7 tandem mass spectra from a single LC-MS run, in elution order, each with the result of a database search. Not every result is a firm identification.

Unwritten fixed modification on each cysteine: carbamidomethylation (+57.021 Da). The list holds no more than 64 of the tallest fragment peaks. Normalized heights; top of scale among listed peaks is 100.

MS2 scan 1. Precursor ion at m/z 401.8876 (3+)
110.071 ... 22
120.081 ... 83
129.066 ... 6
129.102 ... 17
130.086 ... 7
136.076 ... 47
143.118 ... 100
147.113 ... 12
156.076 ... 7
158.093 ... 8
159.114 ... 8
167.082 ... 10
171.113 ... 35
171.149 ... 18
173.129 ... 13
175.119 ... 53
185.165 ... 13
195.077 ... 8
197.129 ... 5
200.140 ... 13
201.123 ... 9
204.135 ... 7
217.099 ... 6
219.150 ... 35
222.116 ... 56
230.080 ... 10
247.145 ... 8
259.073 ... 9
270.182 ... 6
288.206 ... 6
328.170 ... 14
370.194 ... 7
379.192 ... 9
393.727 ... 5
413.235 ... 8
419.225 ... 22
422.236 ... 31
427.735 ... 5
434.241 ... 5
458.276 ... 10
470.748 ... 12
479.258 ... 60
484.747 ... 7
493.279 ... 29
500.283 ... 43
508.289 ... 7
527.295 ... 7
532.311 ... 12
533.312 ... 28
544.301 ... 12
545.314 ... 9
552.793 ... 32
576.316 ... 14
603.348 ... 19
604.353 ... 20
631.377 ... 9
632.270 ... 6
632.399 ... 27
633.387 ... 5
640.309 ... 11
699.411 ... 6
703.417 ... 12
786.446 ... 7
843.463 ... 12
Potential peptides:
1) VFNGSGK(me)PIDR: probable
Theoretical neutral mass: 1202.6408 Da
Fragment annotation:
imm. F	120.081
y1-NH3	158.093
y1	175.119
a2	219.150
b2	247.145
y7²⁺	393.727
y8-H2O²⁺	413.235
y8²⁺	422.236
y9-NH3²⁺	470.748
y9²⁺	479.258
y4	500.283
y10²⁺	552.793
y6	699.411
y7	786.446
y8	843.463

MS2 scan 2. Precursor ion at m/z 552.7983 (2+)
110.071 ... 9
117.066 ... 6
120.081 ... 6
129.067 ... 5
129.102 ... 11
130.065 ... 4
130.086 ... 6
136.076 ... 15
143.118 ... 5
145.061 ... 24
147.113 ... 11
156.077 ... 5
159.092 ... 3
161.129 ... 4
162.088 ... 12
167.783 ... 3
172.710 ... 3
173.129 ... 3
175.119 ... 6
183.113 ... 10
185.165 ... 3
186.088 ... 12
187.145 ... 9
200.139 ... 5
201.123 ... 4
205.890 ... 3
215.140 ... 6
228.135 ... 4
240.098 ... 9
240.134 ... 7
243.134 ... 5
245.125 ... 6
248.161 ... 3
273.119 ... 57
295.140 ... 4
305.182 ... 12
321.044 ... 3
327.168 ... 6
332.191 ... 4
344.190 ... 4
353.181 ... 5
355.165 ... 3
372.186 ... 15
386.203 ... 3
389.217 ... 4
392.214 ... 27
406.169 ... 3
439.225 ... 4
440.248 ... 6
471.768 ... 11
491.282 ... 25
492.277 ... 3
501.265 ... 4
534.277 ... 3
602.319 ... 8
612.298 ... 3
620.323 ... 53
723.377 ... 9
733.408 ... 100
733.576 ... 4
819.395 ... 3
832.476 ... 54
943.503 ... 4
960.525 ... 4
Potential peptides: no peptide assigned

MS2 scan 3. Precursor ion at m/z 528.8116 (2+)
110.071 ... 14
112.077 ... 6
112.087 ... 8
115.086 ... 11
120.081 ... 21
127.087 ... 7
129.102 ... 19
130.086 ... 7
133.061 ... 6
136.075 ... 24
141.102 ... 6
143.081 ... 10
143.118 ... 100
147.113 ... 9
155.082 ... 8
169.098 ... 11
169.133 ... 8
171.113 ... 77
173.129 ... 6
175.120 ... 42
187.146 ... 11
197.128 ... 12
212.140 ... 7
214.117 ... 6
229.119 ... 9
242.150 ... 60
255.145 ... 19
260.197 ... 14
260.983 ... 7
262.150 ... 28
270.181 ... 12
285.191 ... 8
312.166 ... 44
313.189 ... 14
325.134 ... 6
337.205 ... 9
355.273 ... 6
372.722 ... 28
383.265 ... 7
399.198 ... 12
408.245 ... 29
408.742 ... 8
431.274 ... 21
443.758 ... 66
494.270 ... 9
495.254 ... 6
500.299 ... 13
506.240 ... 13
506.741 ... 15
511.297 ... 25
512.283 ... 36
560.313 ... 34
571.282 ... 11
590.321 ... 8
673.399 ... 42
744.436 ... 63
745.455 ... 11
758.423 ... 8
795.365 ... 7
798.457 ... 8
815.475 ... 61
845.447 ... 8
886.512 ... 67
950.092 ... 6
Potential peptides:
1) GLAAALENK(me)R: probable
Theoretical neutral mass: 1055.6087 Da
Fragment annotation:
imm. R-NH3	112.087
internal AA-CO	115.086
internal AA	143.081
a2	143.118
b2	171.113
y1	175.120
internal AAA	214.117
b3	242.150
a4	285.191
b4	313.189
y5²⁺	337.205
y6²⁺	372.722
y7²⁺	408.245
y3	431.274
y8²⁺	443.758
y9²⁺	500.299
y4	560.313
y5	673.399
y6	744.436
y7-NH3	798.457
y7	815.475
y8	886.512

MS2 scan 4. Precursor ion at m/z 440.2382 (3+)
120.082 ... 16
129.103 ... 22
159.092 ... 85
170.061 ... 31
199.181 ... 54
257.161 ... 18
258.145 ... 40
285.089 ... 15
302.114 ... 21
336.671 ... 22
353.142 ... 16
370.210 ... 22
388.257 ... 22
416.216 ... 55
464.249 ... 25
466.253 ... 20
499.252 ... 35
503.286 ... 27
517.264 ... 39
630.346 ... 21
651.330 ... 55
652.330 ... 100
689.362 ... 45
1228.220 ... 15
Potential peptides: no reliable match

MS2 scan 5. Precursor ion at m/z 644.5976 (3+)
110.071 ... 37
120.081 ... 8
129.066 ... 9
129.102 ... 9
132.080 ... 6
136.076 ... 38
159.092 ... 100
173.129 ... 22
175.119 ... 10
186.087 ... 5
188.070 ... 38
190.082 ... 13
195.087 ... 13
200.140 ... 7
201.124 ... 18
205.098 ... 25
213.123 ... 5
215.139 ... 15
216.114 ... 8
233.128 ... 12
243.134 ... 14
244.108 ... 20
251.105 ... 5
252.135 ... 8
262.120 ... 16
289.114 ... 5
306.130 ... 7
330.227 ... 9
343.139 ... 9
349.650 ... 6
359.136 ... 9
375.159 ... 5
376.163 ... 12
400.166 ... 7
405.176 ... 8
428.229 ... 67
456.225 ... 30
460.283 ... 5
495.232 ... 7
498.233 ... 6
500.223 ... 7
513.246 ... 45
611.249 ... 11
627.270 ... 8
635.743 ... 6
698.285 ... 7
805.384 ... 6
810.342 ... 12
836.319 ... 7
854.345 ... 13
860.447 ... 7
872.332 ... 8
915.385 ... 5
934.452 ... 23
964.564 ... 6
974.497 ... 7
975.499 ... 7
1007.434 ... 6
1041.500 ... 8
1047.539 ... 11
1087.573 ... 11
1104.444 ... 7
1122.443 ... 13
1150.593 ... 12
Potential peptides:
1) HGSGSGQSSSYSPYGSGSGW: probable
Theoretical neutral mass: 1930.7718 Da
Termini: one end was not made by the enzyme
Fragment annotation:
imm. H	110.071
imm. Y	136.076
imm. W	159.092
b2	195.087
y1	205.098
y2-H2O	244.108
y2	262.120
internal GSGS	289.114
b7²⁺	306.130
b8²⁺	349.650
internal SPYG	405.176
b7	611.249
b8	698.285
y8	810.342
b10-H2O	854.345
b12-H2O	1104.444
b12	1122.443

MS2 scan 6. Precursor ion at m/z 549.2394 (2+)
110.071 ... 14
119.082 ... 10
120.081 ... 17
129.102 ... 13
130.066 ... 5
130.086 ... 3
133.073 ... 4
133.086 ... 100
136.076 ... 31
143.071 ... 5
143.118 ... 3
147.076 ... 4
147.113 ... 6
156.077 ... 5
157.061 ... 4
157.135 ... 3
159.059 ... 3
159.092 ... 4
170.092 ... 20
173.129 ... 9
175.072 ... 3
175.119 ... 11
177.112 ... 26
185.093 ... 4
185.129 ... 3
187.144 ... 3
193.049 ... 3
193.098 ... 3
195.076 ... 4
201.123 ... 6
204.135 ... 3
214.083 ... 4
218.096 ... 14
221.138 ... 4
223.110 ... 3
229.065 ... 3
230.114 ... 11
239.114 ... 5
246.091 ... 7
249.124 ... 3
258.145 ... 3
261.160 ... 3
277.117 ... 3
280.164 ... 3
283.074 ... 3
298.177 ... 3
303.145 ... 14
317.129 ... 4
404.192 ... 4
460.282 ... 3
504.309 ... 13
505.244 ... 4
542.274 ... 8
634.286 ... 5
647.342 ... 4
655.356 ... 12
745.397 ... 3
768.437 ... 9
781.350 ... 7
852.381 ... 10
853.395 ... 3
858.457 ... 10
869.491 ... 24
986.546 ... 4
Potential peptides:
1) NMAFETTHF: probable
Theoretical neutral mass: 1096.4648 Da
Termini: one end was not made by the enzyme
Fragment annotation:
imm. H	110.071
imm. F	120.081
a2	218.096
b2-NH3	229.065
b2	246.091
y2	303.145
b3	317.129
y3	404.192
y4	505.244
y5	634.286
y6	781.350
y7	852.381

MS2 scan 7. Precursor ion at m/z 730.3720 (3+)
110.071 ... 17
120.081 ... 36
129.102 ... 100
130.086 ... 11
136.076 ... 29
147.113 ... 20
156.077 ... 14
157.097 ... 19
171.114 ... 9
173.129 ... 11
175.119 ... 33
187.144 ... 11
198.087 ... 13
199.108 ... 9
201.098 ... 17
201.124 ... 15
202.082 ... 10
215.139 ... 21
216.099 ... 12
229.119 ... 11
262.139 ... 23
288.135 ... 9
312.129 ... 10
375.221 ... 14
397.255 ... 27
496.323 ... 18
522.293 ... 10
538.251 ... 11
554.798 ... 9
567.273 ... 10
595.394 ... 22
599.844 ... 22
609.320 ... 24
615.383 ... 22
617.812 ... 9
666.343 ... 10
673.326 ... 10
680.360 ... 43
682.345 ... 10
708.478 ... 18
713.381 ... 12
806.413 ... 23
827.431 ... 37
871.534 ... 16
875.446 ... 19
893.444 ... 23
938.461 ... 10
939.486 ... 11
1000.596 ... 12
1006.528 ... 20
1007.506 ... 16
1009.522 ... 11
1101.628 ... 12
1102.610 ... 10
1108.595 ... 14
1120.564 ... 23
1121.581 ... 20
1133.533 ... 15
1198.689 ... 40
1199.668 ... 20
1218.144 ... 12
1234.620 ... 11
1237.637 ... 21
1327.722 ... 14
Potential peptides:
1) EREQIKSLNNQFASFIDK and a sodium ion in place of a proton (+21.982 Da), position not fixed by the fragments: probable
Fragment annotation:
imm. F	120.081
y1-H2O	129.102
y1-NH3	130.086
y1	147.113
y2	262.139
y3	375.221
y4	522.293
y5	609.320
b10²⁺	617.812
b11-NH3²⁺	673.326
y6	680.360
b6	806.413
y7	827.431
b7-H2O	875.446
b7	893.444
y8-NH3	938.461
b8	1006.528
b9	1120.564
b10	1234.620

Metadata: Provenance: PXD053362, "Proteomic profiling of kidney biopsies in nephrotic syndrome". The sample was obtained from Homo sapiens. Sample conditions: material: laser-microdissected kidney biopsy tissue (FFPE); clinical group: idiopathic nephrotic syndrome. Protease for the digest: trypsin. Fragmentation by HCD; spectra measured on Orbitrap Exploris 480.